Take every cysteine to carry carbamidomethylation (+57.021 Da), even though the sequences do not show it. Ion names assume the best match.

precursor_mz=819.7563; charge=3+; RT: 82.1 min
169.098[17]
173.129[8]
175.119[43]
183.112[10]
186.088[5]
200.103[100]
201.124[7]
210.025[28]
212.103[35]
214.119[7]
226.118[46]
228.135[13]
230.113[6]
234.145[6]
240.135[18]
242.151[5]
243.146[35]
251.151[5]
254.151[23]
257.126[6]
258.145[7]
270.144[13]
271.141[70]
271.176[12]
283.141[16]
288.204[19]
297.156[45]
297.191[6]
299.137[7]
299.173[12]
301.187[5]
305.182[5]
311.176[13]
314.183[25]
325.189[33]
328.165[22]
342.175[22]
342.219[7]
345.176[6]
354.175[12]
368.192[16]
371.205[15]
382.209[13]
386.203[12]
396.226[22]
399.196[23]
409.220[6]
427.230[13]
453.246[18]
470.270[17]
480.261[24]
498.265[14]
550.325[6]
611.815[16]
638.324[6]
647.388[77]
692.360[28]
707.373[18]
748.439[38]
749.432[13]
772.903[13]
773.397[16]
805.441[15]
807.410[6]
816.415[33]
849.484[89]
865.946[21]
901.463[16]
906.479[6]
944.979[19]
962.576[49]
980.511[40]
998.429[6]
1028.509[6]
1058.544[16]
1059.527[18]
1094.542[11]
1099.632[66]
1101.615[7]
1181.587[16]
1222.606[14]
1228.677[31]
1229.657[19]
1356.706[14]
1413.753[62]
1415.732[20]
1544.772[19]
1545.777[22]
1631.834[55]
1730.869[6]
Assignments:
200.103  b3
849.484  y7
647.388  y5
271.141  b4
1099.632  y9
1413.753  y12
1631.834  y14
962.576  y8
175.119  y1
980.511  y18^2
748.439  y6
243.146  a4
212.103  int. ASA-H2O
816.415  y14^2
1228.677  y10
314.183  a5
480.261  b7-H2O
399.196  b6
1545.777  y13 iso1
342.175  b5
865.946  y15^2
288.204  y2
1544.772  y13
944.979  y17^2
453.246  int. HLTT
240.135  int. VAS-H2O
707.373  y12^2
470.270  a7
1058.544  y20^2
901.463  y16^2
371.205  a6
1356.706  y11
498.265  b7
228.135  int. AGV
772.903  y13^2
299.173  int. AAGV
271.176  y2-NH3
214.119  int. AAA
258.145  int. VAS
1730.869  y15
550.325  y4
807.410  y14-H2O^2
345.176  int. SAVS
638.324  b9-H2O
230.113  int. ASA
186.088  int. GQ
251.151  int. HL
Top candidate: GAAAAGVASAVSMGQEHLTTPYVLR
ID confidence: confident
Could also be: none
Modifications: none; Chemical formula: C106H173N31O34S; Precursor error: -0.5 ppm; Matched intensity: 67%; Bonds covered: 21 of 24; Protein's organism: Toxoplasma gondii; Measured neutral mass: 2456.247 Da

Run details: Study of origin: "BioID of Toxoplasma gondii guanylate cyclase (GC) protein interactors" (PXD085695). This one is from Toxoplasma gondii RH. The study looks for proteins that interact with the Toxoplasma gondii guanylate cyclase (GC) complex using BioID proximity labeling. Tachyzoites expressing endogenously tagged GC-BirA-3HA and parental untagged tachyzoites were labeled with biotin, and biotinylated proteins were captured on streptavidin beads and identified by LC-MS/MS, with two biological replicates per line. Conditions of this sample: strain: RH; material: tachyzoites (purified from human foreskin fibroblasts); treatment: biotin 160 µM; time: 18 h; medium: D10 medium on human foreskin fibroblasts; extract: streptavidin pull-down of biotinylated proteins, on-bead trypsin digest. Peptides were produced with trypsin as the protease. Measurements were performed with Q Exactive as the instrument.